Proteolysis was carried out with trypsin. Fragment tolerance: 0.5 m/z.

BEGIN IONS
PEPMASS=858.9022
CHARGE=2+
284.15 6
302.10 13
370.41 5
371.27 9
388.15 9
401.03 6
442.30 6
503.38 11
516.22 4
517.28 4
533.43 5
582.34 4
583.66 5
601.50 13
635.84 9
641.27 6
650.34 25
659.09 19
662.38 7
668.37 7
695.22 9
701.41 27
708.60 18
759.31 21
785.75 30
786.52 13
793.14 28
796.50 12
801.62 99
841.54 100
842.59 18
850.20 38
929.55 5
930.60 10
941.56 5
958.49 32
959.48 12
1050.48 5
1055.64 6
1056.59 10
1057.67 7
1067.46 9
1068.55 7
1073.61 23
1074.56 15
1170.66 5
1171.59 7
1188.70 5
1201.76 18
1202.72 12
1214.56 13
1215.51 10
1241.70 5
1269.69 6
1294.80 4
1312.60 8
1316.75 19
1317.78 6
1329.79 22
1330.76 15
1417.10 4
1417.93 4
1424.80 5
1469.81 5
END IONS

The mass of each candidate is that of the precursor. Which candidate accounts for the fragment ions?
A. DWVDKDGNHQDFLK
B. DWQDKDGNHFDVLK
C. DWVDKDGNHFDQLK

DWVDKDGNHFDQLK, candidate C. Matched b and y ion counts: 16 for A, 6 for B and 20 for C.

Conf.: 0.99
Assignments:
284.15 b2-H2O
302.10 b2
370.41 y3-H2O
371.27 y3-NH3
388.15 y3
401.03 b3
442.30 y7-H2O++
503.38 y4
516.22 b4
601.50 y10++
650.34 y5
659.09 y11++
708.60 y12++
759.31 b6
785.75 b13++
801.62 y13++
850.20 parent-H2O++
930.60 b8
941.56 y8-NH3
958.49 y8
959.48 y8 isotope
1050.48 b9-NH3
1055.64 y9-H2O
1056.59 y9-NH3
1057.67 y9-NH3 isotope
1067.46 b9
1068.55 b9 isotope
1073.61 y9
1074.56 y9 isotope
1201.76 y10
1202.72 y10 isotope
1214.56 b10
1215.51 b10 isotope
1312.60 b11-NH3
1316.75 y11
1317.78 y11 isotope
1329.79 b11
1330.76 b11 isotope